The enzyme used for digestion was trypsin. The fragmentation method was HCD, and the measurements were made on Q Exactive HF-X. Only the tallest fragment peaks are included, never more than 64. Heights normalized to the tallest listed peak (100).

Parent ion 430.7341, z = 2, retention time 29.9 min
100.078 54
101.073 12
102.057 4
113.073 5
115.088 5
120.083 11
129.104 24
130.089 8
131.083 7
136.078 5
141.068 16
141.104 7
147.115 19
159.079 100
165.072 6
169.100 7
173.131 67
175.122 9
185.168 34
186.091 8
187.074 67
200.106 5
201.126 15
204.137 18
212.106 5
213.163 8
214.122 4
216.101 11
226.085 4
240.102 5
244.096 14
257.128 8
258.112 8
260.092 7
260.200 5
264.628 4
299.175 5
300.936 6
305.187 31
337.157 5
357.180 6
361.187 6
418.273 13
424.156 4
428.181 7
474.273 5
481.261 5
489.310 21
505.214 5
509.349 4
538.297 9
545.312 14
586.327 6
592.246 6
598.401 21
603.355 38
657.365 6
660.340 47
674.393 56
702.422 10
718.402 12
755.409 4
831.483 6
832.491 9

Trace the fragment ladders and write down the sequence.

Precursor record: m/z 430.7341 | charge 2+ | neutral mass 859.454 Da.

Reading from the C-terminal end, the y series starts at water plus a proton (19.018):
y1 147.115: +128.097 = K
y2 204.137: +57.022 = G
y3 305.187: +101.050 = T
y4 418.273: +113.086 = L/I
y5 489.310: +71.037 = A
y6 603.355: +114.045 = N
y7 674.393: +71.038 = A
Interval from the last y ion to the full peptide (MH+): 186.07 = possibly W, or A + D, or E + G (order not shown)

b ions read from the N-terminal end; the starting point is a proton (1.007):
b? 187.074: +186.067 = possibly W, or A + D, or E + G (order not shown)
b? 258.112: +71.038 = A

Together the steps give [186.067]ANALTGK, with each open stretch written as its mass. I and L are not distinguished.

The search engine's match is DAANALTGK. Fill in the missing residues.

186.067: DA, 186.064 by calculation
Total: 859.440 Da calculated, 859.454 Da from the precursor.

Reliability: very strong
Labelled peaks: 129.104 (y1-H2O), 130.089 (y1-NH3), 147.115 (y1), 159.079 (a2), 186.091 (AN internal), 187.074 (b2), 201.126 (y4-NH3²⁺), 204.137 (y2), 240.102 (b3-H2O), 257.128 (AAN internal), 258.112 (b3), 299.175 (NAL internal), 305.187 (y3), 418.273 (y4), 489.310 (y5), 586.327 (y6-NH3), 603.355 (y6), 657.365 (y7-NH3), 674.393 (y7)